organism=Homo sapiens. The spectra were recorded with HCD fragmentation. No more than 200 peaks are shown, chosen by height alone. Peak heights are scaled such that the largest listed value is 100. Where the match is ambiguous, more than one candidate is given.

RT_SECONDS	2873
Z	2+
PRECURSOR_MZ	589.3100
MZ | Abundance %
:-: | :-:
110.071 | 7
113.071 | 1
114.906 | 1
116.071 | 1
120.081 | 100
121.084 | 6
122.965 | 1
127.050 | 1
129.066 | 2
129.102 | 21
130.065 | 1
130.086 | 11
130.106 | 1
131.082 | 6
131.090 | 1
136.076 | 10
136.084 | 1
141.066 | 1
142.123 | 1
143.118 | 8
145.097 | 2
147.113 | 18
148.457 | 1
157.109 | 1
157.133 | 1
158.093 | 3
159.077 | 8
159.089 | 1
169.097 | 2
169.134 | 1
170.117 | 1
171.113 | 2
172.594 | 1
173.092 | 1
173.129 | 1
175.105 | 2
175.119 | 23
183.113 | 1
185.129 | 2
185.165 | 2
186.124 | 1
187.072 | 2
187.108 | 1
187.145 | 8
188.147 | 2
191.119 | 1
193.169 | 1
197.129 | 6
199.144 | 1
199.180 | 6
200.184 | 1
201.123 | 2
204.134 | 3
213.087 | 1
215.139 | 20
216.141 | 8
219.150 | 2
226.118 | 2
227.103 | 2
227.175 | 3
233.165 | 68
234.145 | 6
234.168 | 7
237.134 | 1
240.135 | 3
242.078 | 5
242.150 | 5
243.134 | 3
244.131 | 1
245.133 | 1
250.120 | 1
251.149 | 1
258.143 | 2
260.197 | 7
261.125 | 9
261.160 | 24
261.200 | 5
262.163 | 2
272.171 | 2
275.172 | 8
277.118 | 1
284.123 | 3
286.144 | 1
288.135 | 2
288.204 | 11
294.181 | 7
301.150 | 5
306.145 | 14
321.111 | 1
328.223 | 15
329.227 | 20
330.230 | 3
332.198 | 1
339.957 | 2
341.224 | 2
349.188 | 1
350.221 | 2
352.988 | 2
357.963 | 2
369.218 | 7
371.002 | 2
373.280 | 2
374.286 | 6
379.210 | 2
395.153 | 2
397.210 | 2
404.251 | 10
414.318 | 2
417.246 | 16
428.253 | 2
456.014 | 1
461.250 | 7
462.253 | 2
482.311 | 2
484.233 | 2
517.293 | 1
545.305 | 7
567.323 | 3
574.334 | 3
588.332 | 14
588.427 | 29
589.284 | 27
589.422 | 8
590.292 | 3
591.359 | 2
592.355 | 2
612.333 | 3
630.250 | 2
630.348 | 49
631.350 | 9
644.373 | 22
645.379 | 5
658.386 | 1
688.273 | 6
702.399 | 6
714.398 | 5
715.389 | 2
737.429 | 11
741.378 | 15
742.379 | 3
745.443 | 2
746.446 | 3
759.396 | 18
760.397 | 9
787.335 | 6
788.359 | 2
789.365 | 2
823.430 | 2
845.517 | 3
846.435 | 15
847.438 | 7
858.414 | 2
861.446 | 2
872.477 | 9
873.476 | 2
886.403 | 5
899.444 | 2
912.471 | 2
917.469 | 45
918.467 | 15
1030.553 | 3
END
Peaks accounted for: 175.119: y1 +R; 288.204: y2 +L; 417.246: y3 +Q[Deamidated]; 545.305: y4 +Q; 644.373: y5 +V; 759.396: y6 +D; 846.435: y7 +S; 917.469: y8 +A; 1030.553: y9 +L; 261.160: b2 +FL; 332.198: b3 +A; 157.109: y1-H2O; 158.093: y1-NH3; 233.165: a2; 131.082: int(AS-CO); 141.066: int(AS-H2O); 157.133: int(LA-CO); 159.077: int(AS); 185.129: int(LA); 215.139: int(Q[Deamidated]L-CO); 243.134: int(Q[Deamidated]L); 120.081: imm. F; 121.084: imm. F iso1; 216.141: int(Q[Deamidated]L-CO) iso1; 234.168: a2 iso1; 262.163: b2 iso1; 645.379: y5 iso1; 760.397: y6 iso1; 847.438: y7 iso1; 918.467: y8 iso1
Candidates:
#1 FLASDVQQ[Deamidated]LR [0.85]
#2 another sequence or form [0.15]
Formula: C52H84N14O17
Monoisotopic mass: 1176.6139 Da
Intensity explained: 44%
Backbone bonds with an ion: 9 of 9
Protein match: Differentially expressed in FDCP 8 homolog (DEF8, Q6ZN54)
Location: 138-147
Species: Homo sapiens
Measured neutral mass: 1176.605 Da